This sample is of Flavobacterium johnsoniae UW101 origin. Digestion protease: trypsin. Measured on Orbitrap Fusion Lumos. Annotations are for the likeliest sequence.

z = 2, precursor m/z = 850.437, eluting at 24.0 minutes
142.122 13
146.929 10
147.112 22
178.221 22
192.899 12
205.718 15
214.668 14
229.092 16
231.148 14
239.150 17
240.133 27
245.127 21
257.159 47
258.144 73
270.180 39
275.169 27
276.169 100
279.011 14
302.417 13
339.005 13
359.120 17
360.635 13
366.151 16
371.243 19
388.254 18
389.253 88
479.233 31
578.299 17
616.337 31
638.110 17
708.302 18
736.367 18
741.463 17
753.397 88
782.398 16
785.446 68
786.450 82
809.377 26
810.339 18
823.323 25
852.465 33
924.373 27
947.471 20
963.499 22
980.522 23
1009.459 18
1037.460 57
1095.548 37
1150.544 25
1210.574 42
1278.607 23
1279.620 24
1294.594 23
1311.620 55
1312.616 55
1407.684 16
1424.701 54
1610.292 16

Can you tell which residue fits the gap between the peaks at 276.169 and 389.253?
The match is leucine or isoleucine (L/I): gap 113.084, residue mass 113.084.

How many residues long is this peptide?
Residue count: 14.

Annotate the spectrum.
147.112  y1
275.169  y2
388.254  y3
616.337  y5
753.397  y6
852.465  y7
980.522  y8
1095.548  y9
1210.574  y10
1311.620  y11
1424.701  y12
276.169  b2
389.253  b3
947.471  b8
1312.616  b11
257.159  y2-H2O
258.144  y2-NH3
736.367  y6-NH3
963.499  y8-NH3
371.243  b3-H2O
1407.684  b12-H2O
229.092  internal NN
359.120  internal DDQ
366.151  internal HNN
479.233  internal QVHN

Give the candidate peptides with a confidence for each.
FKLTDDQVHNNIQK
Chance of being right: 99%
Not ruled out: none close

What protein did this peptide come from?
Beta-ketoacyl-[acyl-carrier-protein] synthase III (fabH, A5FNC5), residues 276 to 289.